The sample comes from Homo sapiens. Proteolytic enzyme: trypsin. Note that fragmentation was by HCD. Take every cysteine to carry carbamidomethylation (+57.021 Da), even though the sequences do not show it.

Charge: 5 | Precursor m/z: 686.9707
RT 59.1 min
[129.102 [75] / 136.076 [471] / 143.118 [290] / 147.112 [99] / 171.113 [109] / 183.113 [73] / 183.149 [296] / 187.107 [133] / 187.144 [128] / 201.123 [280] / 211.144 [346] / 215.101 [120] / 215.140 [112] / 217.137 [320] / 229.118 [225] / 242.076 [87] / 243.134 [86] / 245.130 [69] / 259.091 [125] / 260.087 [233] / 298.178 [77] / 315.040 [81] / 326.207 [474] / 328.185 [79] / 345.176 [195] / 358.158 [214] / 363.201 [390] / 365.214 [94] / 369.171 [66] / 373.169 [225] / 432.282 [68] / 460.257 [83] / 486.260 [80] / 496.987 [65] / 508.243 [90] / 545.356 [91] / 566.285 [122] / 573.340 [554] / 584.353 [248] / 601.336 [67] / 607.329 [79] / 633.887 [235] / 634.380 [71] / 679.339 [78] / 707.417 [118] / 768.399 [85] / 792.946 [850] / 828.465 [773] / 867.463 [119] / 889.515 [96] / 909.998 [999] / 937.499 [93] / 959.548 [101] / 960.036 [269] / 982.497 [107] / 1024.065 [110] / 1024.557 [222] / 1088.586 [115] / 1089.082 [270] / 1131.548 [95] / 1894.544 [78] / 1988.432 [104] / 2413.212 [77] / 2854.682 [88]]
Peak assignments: 136.076 imm Y, 242.076 b3-18, 260.087 b3, 328.185 int IVD, 345.176 a4, 358.158 int DLE, 373.169 b4, 486.260 b5, 584.353 y10^2+, 633.887 y11^2+, 707.417 y12^2+, 792.946 y14^2+, 828.465 y15^2+, 909.998 y16^2+, 959.548 y17^2+, 1024.065 y18^2+, 1088.586 y19^2+, 1089.082 y19^2+ isotope
Candidates:
1) GSDIIVDLEVTLEEVYAGNFVEVVRNKPVAR - 90%
Modified residues: none | Precursor mass error: +0.8 ppm | Intensity explained: 44% | Backbone bonds with an ion: 12 of 30 | Source protein: DnaJ homolog subfamily B member 11 (DNAJB11, Q9UBS4) | Residues: 131-161 | Observed mass: 3429.817 Da | Residues the ladder does not order: G1-D3, V6-L12, G18-N19, E22-R31